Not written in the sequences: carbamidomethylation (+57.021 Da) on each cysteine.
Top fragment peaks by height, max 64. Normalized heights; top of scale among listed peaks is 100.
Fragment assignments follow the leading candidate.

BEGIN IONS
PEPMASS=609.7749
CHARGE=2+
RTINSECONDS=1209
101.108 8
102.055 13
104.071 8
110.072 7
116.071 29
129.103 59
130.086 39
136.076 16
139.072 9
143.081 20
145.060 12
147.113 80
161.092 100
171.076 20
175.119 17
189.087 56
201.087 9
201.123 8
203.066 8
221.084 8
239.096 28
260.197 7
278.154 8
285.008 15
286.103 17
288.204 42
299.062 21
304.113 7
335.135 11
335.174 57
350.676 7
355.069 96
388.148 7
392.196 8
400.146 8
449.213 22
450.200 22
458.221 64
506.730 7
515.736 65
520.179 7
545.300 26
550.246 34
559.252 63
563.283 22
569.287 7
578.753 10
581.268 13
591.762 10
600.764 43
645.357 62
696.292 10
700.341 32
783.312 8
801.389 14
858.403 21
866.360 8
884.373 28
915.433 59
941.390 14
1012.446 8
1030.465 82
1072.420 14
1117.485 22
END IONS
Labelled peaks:
y1 147.113
y2 278.154
y3 335.174
y4 450.200
y5 563.283
y6 700.341
y6^2 350.676
y7 801.389
y8 858.403
y9 915.433
y9^2 458.221
y10 1030.465
y10^2 515.736
y11 1117.485
y11^2 559.252
b2 189.087
b3 304.113
b9 884.373
b10 941.390
b11 1072.420
y1-18 129.103
y1-17 130.086
y7-18^2 392.196
y9-18^2 449.213
y10-18 1012.446
y10-18^2 506.730
y11-18^2 550.246
b2-18 171.076
b3-18 286.103
b5-18 400.146
b9-18 866.360
a2 161.092
precursor-18^2 600.764
int. SD 203.066
imm. K 101.108
imm. H 110.072
ID: TSDGGTHLDGMK
Estimated confidence: 0.99
Chemical formula: C48H79N15O20S; Theoretical neutral mass: 1217.5347 Da; Precursor mass error: +0.5 ppm; Explained intensity: 68%; Bond coverage: 11 of 11

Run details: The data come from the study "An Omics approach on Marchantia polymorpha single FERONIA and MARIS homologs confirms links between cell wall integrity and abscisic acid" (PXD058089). Source organism: Marchantia polymorpha. Sample details: run type: fraction series; material: thallus with rhizoids; pooled conditions: Tak-1, Tak-2, Mpfer-1, Mpmri-1; extract: strong cation exchange fractionation; fraction: SCX fraction 6. Digestion of the proteins employed trypsin. Acquired on Q Exactive Plus with HCD.